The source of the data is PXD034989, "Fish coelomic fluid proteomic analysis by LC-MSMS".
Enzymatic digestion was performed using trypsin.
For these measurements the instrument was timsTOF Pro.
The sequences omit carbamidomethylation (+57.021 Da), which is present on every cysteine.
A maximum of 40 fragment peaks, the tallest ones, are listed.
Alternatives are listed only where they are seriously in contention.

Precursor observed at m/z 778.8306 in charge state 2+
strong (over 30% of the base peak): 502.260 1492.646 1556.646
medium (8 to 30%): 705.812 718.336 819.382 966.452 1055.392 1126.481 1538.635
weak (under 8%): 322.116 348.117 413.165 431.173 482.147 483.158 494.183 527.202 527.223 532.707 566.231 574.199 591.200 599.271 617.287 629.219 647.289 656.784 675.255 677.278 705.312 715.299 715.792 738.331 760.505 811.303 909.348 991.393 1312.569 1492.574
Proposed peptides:
  M(+15.99)PWCFTTDPETR (near certain)
Mods: oxidation on M1
Elemental formula: C67H97N17O22S2
Monoisotopic mass: 1555.6436 Da
Error: +2.0 ppm
Cleavages seen: 8 of 11
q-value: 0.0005
Observed mass: 1555.647 Da
Residues whose order the peaks leave open: P9-R12
Identified fragments: y4 502.260; y5 617.287; y6 718.336; y7 819.382; y8 966.452; y9 1126.481; y10 1312.569; y10^2 656.784; y11^2 705.312; b3 431.173; b4 591.200; b8 1055.392; y5-H2O 599.271; b3-H2O 413.165; b4-CH4SO 527.202; b8-CH4SO 991.393; precursor 1556.646; int. WCF 494.183; y11^2 M+1 705.812